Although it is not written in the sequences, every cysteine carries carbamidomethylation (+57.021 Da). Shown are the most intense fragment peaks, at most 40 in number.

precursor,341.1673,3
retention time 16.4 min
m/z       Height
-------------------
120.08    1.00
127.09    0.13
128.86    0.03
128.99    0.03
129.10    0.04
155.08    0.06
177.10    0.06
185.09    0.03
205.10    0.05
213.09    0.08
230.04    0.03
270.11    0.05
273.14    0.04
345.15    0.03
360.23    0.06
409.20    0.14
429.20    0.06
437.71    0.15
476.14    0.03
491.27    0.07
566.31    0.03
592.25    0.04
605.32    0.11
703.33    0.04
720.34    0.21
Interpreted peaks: {"y3": 360.23, "y4": 491.27, "y5": 605.32, "y6": 720.34, "y7²⁺": 409.20, "y8²⁺": 437.71, "b2": 205.10, "y1-H2O": 129.10, "a2": 177.10, "GP-CO internal": 127.09, "GP internal": 155.08, "PD-CO internal": 185.09, "PD internal": 213.09, "GPD internal": 270.11, "imm(F)": 120.08}
Peptide call: FGPDNMGRK
Match confidence: very strong, 99%
Modifications: none; Formula: C43H68N14O13S; Theoretical neutral mass: 1020.4811 Da; Mass error: -1.0 ppm; Matched intensity: 86%; Bonds covered: 6 of 8; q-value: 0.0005; Taxon: Mus musculus; Precursor neutral mass: 1020.480 Da

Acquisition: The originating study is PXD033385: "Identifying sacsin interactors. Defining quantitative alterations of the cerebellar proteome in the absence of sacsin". The study covers Homo sapiens and Mus musculus. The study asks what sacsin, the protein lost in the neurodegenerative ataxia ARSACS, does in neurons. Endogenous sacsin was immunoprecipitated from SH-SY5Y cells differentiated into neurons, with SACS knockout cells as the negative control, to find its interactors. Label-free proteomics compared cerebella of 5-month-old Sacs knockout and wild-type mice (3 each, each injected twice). Sample details: strain: C57BL/6; material: cerebellum; genotype: Sacs knockout; extract: whole tissue lysate (8 M urea); method: Orbitrap Exploris 480. Protein cleavage by trypsin. Spectra were acquired by HCD fragmentation.